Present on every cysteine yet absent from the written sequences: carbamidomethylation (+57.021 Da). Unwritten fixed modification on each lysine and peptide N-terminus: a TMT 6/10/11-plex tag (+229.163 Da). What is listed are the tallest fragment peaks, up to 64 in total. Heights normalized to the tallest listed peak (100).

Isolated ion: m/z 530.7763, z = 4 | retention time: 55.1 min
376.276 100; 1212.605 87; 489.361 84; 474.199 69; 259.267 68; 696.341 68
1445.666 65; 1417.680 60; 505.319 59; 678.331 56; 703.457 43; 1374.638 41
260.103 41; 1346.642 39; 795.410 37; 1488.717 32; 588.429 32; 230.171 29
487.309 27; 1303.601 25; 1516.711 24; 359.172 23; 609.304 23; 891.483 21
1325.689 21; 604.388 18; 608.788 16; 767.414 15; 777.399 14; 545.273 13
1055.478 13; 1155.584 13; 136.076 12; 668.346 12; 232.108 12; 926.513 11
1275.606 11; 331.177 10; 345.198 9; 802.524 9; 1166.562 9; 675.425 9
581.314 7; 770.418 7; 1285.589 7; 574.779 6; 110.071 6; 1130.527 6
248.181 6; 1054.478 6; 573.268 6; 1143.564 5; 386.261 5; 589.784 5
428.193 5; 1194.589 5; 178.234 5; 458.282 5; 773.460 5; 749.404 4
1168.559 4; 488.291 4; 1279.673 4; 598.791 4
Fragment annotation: 136.076 is immonium Y, 230.171 is cleaved tag, 345.198 is b1, 376.276 is y1, 487.309 is y2-H2O, 488.291 is y2-NH3, 505.319 is y2, 581.314 is a3, 604.388 is y3, 609.304 is b3, 668.346 is a4, 675.425 is y4, 678.331 is b4-H2O, 696.341 is b4, 767.414 is a5, 777.399 is b5-H2O, 795.410 is b5, 1155.584 is y10, 1194.589 is y11-H2O, 1212.605 is y11, 1275.606 is a11, 1285.589 is b11-H2O, 1303.601 is b11, 1325.689 is y12, 1346.642 is a12, 1374.638 is b12, 1417.680 is a13, 1445.666 is b13, 1488.717 is a14, 1516.711 is b14
Top hit: DTYSVIGGGDSAAAVEK plus a sodium ion in place of a proton (+21.982 Da), site not determined [fairly high]
From protein: Phosphoglycerate kinase (pgk, P40924); Location: 343-359; Protein's organism: Bacillus subtilis; Observed mass: 2119.076 Da

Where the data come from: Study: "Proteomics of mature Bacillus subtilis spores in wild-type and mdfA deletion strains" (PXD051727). Sample origin: Bacillus subtilis PY79. Spores lysed in 8 M urea, reduced with TCEP, alkylated with chloroacetamide, digested with LysC and trypsin, C18 desalted, TMT10plex labelled, high-pH reversed-phase fractionated into 8 fractions; nano-UPLC C18 with Orbitrap Fusion Lumos HCD data-dependent acquisition. Recorded for this sample: strain: PY79; material: mature spores; extract: high pH reversed-phase peptide fraction; fraction: 2. The peptides come from proteins digested with trypsin.